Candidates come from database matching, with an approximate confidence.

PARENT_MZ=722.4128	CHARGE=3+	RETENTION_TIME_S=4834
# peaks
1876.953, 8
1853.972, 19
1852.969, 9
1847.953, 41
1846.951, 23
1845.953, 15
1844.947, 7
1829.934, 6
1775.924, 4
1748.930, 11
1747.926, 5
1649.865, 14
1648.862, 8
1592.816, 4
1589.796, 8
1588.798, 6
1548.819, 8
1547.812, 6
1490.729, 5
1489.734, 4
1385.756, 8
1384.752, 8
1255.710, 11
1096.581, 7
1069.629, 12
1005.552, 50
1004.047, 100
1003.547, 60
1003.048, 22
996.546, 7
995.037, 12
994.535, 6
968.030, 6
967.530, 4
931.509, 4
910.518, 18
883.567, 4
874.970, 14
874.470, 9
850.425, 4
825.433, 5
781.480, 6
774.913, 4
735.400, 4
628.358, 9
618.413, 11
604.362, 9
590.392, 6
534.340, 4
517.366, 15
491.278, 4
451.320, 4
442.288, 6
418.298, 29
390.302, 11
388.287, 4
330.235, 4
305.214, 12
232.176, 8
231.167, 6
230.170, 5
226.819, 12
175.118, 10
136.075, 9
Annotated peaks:
y1	175.12
y4	883.57
y4++	442.29
y6	1069.63
y7	1255.71
y7++	628.36
y8	1384.75
y9	1547.81
y10	1648.86
y11	1747.93
y11++	874.47
b1	418.30
b2	517.37
b3	618.41
b4	781.48
b5	910.52
y2-NH3	590.39
a1	390.30
imm Y	136.08
whole tag	305.21
y11++ 13C	874.97
y8 13C	1385.76
y9 13C	1548.82
y10 13C	1649.87
Possible sequences:
#1 (+304.21)-IVTYEWGEYLK(+304.21)R (confidence 0.99)
Modifications: a TMTpro tag on the N-terminus and a TMTpro tag on K11
Molecular formula: C90[13C]14H159N19[15N]4O26
Explained intensity: 32%
Bond coverage: 8 of 11
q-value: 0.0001
Precursor neutral mass: 2164.217 Da

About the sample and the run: The protease here was trypsin. The instrument in this experiment was Orbitrap Fusion Lumos.